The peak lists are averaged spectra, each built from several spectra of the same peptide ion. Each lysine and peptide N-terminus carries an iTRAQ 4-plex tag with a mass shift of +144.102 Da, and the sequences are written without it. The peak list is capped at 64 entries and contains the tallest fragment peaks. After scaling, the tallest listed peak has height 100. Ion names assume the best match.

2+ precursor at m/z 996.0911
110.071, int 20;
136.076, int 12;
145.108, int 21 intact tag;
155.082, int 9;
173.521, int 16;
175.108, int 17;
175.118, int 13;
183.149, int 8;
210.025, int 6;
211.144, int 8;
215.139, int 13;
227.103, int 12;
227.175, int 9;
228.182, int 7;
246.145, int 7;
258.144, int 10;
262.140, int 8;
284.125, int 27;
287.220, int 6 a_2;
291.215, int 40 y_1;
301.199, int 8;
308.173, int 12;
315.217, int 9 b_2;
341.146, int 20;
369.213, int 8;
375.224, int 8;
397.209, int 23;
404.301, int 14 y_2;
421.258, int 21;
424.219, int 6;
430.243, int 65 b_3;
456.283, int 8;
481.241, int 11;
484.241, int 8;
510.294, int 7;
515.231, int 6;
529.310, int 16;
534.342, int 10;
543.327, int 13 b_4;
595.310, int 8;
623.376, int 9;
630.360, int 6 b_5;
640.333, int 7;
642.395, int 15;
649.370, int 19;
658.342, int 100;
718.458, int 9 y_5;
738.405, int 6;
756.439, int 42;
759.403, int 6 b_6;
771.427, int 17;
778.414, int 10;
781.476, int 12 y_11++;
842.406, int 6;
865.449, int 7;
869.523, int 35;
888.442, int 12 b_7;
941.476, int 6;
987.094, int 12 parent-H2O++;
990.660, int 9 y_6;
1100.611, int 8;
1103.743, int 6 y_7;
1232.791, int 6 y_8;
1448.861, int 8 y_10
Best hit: GLDISEEIKNSLLK
Match confidence: 0.99
Monoisotopic mass: 1990.1676 Da
Share of listed intensity explained: 28%
Species: Plasmodium falciparum

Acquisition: Material from Plasmodium falciparum was analysed. MS2 fragmentation method: HCD.